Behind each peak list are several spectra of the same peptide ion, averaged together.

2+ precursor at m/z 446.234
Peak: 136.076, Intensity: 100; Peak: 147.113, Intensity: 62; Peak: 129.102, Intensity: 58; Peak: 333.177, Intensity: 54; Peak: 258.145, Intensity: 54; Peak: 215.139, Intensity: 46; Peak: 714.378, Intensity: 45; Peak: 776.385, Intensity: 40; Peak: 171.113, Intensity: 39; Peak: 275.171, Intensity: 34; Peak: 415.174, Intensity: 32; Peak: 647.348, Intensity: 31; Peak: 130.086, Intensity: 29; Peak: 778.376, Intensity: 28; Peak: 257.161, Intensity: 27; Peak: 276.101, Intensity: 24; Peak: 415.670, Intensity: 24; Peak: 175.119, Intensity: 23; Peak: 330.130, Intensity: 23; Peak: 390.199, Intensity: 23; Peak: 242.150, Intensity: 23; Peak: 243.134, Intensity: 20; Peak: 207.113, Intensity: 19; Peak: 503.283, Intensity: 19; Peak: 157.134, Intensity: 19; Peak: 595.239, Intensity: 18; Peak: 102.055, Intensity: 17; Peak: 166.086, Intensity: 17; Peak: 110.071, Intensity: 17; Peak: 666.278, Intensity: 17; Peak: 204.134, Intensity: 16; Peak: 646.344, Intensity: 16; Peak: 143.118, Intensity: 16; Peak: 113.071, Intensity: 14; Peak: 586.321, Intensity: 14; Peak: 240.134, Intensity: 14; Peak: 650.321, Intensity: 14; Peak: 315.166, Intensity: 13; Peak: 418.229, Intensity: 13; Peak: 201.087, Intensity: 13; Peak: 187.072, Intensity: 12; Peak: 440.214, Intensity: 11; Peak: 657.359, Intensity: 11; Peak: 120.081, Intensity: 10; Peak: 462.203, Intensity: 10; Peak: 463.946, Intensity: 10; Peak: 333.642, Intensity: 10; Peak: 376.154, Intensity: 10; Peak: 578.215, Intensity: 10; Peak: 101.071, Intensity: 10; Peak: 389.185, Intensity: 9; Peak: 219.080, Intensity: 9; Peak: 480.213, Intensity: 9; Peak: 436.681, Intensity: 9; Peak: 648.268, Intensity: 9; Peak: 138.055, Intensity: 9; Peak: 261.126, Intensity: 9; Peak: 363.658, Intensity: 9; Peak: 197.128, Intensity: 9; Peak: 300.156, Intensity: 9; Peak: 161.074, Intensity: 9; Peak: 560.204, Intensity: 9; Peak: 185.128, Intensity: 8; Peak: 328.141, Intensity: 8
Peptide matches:
1. LGAM[+15.9949]LDQK, 0.99
Modified residues: oxidation on M4
Molecular formula: C37H66N10O13S
Intensity explained: 40%
Backbone bonds with an ion: 7 of 7
Order not shown by the fragments: none
Fragment ions: 147.11 [y_1+ +K], 275.17 [y_2+ +Q], 390.20 [y_3+ +D], 503.28 [y_4+ +L], 650.32 [y_5+ +M[+15.9949]], 778.38 [y_7+ +GA], 171.11 [b_2+ +LG], 242.15 [b_3+ +A], 389.19 [b_4+ +M[+15.9949]], 129.10 [y_1-H2O+], 130.09 [y_1-NH3+], 257.16 [y_2-H2O+], 258.15 [y_2-NH3+], 586.32 [y_5-CH4SO+], 657.36 [y_6-CH4SO+], 714.38 [y_7-CH4SO+], 143.12 [a_2+], 276.10 [internal GAM[+15.9949]], 376.15 [internal M[+15.9949]LD], 101.07 [imm(Q)]

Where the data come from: The origin of the sample is Escherichia coli. Fragmentation | HCD.